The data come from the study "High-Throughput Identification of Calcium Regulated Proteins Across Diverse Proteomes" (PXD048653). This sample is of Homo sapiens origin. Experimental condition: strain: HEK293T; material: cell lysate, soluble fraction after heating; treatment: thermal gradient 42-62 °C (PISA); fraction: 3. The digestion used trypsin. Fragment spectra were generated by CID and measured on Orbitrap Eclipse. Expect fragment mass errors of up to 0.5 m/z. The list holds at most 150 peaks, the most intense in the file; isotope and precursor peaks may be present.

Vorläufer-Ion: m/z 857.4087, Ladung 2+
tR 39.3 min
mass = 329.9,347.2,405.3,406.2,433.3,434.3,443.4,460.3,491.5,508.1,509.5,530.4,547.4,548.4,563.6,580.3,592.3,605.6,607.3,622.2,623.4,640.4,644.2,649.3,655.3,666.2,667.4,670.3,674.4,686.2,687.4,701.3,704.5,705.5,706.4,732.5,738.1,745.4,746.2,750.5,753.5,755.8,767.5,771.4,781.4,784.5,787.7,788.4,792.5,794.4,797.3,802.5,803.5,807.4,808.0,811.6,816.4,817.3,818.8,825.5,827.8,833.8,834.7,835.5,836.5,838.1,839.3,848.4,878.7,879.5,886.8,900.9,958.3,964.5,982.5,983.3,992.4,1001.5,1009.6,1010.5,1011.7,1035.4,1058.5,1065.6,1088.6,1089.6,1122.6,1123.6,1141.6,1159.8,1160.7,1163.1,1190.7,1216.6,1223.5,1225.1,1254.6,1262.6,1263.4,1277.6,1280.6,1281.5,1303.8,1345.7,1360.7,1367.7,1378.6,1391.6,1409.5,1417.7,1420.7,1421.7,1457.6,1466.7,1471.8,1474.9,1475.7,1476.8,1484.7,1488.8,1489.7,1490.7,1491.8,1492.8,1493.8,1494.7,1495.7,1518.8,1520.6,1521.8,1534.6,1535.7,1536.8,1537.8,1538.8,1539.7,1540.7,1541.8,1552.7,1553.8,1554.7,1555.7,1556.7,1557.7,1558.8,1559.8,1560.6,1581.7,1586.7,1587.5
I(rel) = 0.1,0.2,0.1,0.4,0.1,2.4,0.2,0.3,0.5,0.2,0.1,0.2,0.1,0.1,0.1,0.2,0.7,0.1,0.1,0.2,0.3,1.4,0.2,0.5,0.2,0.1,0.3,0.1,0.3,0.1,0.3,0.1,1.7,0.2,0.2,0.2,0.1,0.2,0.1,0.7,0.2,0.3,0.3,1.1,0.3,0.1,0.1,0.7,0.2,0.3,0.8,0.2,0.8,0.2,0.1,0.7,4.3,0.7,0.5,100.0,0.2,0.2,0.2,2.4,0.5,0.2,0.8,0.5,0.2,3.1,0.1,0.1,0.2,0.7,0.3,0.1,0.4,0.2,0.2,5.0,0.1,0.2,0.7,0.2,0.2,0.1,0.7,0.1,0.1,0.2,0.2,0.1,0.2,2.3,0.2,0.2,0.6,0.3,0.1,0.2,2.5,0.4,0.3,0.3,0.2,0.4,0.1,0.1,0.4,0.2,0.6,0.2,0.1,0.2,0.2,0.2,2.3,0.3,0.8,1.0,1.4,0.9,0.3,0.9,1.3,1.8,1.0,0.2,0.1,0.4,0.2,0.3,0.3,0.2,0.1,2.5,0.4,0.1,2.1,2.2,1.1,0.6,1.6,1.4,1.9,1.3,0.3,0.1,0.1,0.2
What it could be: {"(+304.21)-EGTGTEMPM(+15.99)IGDR": "strong"}
Mods: a TMTpro tag on the N-terminus and oxidation on M9 | Share of listed intensity explained: 10% | Bonds covered: 4 of 12 | From protein: Peptidyl-prolyl cis-trans isomerase FKBP4 (FKBP4, Q02790) | Position in protein: 40-52 | Organism: Homo sapiens | Stretches of unproven order: G2-E6, P8-D12
Identified fragments: 434.3 [b1] | 835.5 [y7] | 836.5 [y7 iso1] | 879.5 [b6] | 1010.5 [b7] | 1011.7 [b7 iso1] | 1280.6 [y12] | 1281.5 [y12 iso1] | 1539.7 [b12] | 1540.7 [b12 iso1]